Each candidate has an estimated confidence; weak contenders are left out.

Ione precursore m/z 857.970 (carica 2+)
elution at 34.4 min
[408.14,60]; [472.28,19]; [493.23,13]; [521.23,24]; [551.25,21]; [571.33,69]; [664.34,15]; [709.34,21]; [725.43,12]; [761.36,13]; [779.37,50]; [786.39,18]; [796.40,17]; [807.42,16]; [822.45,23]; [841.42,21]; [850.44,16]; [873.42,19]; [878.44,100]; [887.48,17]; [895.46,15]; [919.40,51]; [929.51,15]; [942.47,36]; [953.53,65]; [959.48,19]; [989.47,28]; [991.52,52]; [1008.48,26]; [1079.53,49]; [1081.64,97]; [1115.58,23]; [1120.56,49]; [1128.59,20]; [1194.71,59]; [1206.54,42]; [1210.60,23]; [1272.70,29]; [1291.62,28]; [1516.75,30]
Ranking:
1) YDEIIKEVSSYLKK: highly likely
Elemental formula: C79H127N17O25
Theoretical neutral mass: 1713.9189 Da
Matched intensity: 26%
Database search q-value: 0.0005
Peak identities:
mz,ion
408.14,b3
493.23,a4
521.23,b4
725.43,y6
873.42,b7-H2O
953.53,y8
1081.64,y9
1194.71,y10

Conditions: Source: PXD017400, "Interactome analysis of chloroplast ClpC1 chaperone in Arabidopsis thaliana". Derived from Arabidopsis thaliana. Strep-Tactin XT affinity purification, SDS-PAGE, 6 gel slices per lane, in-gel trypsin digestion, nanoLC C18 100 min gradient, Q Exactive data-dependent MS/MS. Conditions of this sample: material: rosette leaf, StrepTactin affinity eluate. The peptides result from digestion with trypsin. For these measurements the instrument was Q Exactive.